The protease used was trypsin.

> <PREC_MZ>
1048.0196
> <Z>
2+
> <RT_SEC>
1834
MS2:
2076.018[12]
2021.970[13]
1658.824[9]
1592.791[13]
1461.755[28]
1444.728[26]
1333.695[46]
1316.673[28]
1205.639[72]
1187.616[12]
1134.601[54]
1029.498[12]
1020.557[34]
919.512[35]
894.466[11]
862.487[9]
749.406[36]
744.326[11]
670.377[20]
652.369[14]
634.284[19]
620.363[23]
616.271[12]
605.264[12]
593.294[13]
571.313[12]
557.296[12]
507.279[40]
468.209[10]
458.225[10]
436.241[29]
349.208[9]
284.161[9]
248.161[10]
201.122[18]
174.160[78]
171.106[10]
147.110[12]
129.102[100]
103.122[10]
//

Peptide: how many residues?
The peptide has 20 residues.

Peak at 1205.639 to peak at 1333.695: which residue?
Spacing 128.056 -> glutamine (Q), residue mass 128.059.

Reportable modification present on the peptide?
None to report.

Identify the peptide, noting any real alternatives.
SLTSNMQQANTGIEIASTTK [0.99]

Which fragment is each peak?
y1-H2O	129.10
y12	1205.64
y11	1134.60
y13	1333.70
y5	507.28
y7	749.41
y9	919.51
y10	1020.56
y4	436.24
y13-NH3	1316.67
y14	1461.76
y14-NH3	1444.73
y6	620.36
b6	634.28
b2	201.12
y15	1592.79
b6-H2O	616.27
y2	248.16
y3	349.21
b3-H2O	284.16
y8	862.49

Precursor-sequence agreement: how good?
The calculated m/z equals 1048.0204; accordingly, the error equals -0.8 ppm.